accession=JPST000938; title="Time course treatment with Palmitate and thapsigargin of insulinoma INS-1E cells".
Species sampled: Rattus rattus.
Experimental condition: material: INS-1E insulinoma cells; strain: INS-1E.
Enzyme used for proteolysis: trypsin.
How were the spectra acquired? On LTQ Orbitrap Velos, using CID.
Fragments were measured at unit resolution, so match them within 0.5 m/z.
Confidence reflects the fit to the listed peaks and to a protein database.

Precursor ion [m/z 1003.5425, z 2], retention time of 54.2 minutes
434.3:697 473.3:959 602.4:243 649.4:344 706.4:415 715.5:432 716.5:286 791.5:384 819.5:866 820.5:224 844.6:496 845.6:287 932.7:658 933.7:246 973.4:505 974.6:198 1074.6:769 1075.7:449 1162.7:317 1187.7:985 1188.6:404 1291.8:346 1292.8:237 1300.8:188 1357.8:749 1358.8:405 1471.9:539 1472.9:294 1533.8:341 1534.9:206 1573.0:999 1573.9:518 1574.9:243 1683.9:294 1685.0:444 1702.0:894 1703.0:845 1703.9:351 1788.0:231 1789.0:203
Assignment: [iTRAQ8plex]-ETNGLLTEELEGLQR
Confidence in the match: firm
Modified residues: an iTRAQ 8-plex tag on the N-terminus
Elemental formula: C78[13C]7H144N23[15N]O31
Mass error: +3.5 ppm
Share of listed intensity explained: 80%
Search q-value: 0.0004
Order not shown by the fragments: G12-R15
Interpreted peaks:
434.3 697 b1
473.3 959 y4
602.4 243 y5
649.4 344 b3
706.4 415 b4
715.5 432 y6
716.5 286 unknown
791.5 384 a5
819.5 866 b5
820.5 224 b5 isotope
844.6 496 y7
845.6 287 y7 isotope
932.7 658 b6
933.7 246 b6 isotope
973.4 505 y8
974.6 198 y8 isotope
1074.6 769 y9
1075.7 449 y9 isotope
1162.7 317 b8
1187.7 985 y10
1188.6 404 y10 isotope
1291.8 346 b9
1292.8 237 b9 isotope
1300.8 188 y11
1357.8 749 y12
1358.8 405 y12 isotope
1471.9 539 y13
1472.9 294 y13 isotope
1533.8 341 b11
1534.9 206 b11 isotope
1573.0 999 y14
1573.9 518 y14 isotope
1574.9 243 unknown
1683.9 294 unknown
1685.0 444 unknown
1702.0 894 unknown
1703.0 845 unknown
1703.9 351 unknown
1788.0 231 unknown
1789.0 203 unknown